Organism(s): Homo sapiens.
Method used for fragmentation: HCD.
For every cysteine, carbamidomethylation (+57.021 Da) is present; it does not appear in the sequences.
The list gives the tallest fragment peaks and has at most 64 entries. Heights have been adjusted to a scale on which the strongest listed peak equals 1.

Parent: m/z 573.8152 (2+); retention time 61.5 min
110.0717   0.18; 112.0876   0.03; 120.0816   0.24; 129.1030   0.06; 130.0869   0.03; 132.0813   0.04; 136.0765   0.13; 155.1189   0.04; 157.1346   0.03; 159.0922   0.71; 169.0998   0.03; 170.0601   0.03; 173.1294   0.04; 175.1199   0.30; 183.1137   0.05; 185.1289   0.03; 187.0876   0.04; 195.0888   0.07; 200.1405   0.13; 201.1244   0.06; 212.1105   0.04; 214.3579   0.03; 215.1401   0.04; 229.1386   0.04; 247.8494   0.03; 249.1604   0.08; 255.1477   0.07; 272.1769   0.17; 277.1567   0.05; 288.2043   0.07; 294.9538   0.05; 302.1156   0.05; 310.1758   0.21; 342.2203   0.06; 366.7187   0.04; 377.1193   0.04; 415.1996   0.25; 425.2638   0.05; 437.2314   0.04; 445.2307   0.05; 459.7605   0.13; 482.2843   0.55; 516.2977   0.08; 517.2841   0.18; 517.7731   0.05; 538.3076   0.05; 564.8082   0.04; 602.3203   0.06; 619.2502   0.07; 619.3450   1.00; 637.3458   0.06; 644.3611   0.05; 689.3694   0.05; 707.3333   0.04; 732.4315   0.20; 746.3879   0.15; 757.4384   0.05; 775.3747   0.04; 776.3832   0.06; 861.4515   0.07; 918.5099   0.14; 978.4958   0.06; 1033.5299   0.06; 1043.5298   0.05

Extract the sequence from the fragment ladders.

The precursor appears at m/z 573.8152 with charge 2+; its neutral mass is 1145.616 Da.

y ladder as read from the C-terminus, with water plus a proton (19.018) as the base:
y1 175.1199: +156.1021 = R
y2 288.2043: +113.0844 = L/I
y3 425.2638: +137.0595 = H
y4 482.2843: +57.0205 = G
y5 619.3450: +137.0607 = H
y6 732.4315: +113.0865 = L/I
y7 918.5099: +186.0784 = W
y8 1033.5299: +115.0200 = D
Gap between the last y ion and the whole peptide (MH+): 113.09 = L/I

For the matched peptide, LDWIHGHIR, the calculated mass is 1145.609 Da. These steps cannot tell L from I.

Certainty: 0.99
Peak labels: 175.1199 = y1+; 288.2043 = y2+; 425.2638 = y3+; 482.2843 = y4+; 619.3450 = y5+; 310.1758 = y5++; 732.4315 = y6+; 366.7187 = y6++; 918.5099 = y7+; 459.7605 = y7++; 1033.5299 = y8+; 415.1996 = b3+; 602.3203 = y5-NH3+; 201.1244 = a2+; 564.8082 = parent-H2O++; 195.0888 = int(HG); 302.1156 = int(DW); 437.2314 = int(WIH); 445.2307 = int(IHGH); 110.0717 = imm. H; 112.0876 = imm. R-NH3; 159.0922 = imm. W